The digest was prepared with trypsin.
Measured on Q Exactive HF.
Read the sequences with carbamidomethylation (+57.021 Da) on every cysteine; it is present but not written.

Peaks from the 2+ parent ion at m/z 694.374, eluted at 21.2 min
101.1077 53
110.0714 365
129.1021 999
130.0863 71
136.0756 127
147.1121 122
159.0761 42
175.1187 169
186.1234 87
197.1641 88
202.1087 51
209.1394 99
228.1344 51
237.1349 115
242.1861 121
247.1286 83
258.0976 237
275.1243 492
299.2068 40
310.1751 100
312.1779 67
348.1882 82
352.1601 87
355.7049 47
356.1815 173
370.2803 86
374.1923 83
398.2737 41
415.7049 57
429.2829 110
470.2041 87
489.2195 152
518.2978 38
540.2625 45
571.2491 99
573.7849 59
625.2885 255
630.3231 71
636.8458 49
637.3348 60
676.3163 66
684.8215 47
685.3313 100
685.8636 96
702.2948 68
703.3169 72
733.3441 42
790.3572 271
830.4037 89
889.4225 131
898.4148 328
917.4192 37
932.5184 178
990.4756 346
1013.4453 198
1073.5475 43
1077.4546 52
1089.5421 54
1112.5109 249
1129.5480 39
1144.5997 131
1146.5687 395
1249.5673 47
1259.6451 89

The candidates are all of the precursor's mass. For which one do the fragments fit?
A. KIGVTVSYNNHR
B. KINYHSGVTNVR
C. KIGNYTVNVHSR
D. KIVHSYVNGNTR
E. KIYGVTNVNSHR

Best fit: A
Tally of matched b and y ions: 14 for A, 6 for B, 8 for C, 6 for D and 7 for E.

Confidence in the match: 99%
Explained peaks: 175.1187: y1; 312.1779: y2; 540.2625: y4; 790.3572: y6; 889.4225: y7; 990.4756: y8; 1089.5421: y9; 1146.5687: y10; 573.7849: y10^2+; 1259.6451: y11; 630.3231: y11^2+; 242.1861: b2; 299.2068: b3; 398.2737: b4; 101.1077: a1; 370.2803: a4; 685.8636: precursor-NH3^2+; 110.0714: immonium H; 136.0756: immonium Y
Likely interfering peptide: HHVDPVMTCYK, 2+, precursor 693.82. Ions: 147.1121: y1; 275.1243: b2; 310.1751: y2; 374.1923: b3; 470.2041: y3; 489.2195: b4; 571.2491: y4; 702.2948: y5; 898.4148: y7; 1013.4453: y8; 1077.4546: b9; 1112.5109: y9; 1249.5673: y10